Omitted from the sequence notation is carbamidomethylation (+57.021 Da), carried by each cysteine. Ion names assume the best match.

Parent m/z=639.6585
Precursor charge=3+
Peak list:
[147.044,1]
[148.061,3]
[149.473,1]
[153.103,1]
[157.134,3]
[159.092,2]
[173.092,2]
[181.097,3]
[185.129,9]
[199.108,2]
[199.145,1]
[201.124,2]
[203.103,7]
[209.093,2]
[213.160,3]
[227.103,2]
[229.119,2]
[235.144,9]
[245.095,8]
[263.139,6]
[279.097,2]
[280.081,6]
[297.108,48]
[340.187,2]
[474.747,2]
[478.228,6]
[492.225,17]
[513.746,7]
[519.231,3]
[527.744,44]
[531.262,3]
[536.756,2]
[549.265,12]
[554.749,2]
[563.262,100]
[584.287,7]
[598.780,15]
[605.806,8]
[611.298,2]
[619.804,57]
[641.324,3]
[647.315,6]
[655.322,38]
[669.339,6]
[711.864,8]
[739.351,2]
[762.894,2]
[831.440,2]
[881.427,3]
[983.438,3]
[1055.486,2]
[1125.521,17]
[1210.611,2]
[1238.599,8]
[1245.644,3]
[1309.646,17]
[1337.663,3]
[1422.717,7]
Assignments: y2+ +YD (297.108) | b2+ +LA (185.129) | b10++ (584.287) | b11+ +A (1238.599) | b11++ (619.804) | b12+ +A (1309.646) | b12++ (655.322) | b13+ +I (1422.717) | b13++ (711.864) | y2-H2O+ (279.097) | b12-CH4SO+ (1245.644) | a2+ (157.134) | a11+ (1210.611)
Top candidate: LAPM[Oxidation]YYRGAQAAIVVYD
Confidence: probable, 90%
Modifications: oxidation on M4
Elemental formula: C88H133N21O25S
Theoretical neutral mass: 1915.9502 Da
Bonds covered: 6 of 16
Residues whose order the peaks leave open: L1-A2, P3-Q10, Y16-D17

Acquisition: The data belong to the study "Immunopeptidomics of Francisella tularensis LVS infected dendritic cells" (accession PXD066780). There was no protease digestion in this experiment. The experiment used Q Exactive as its mass spectrometer.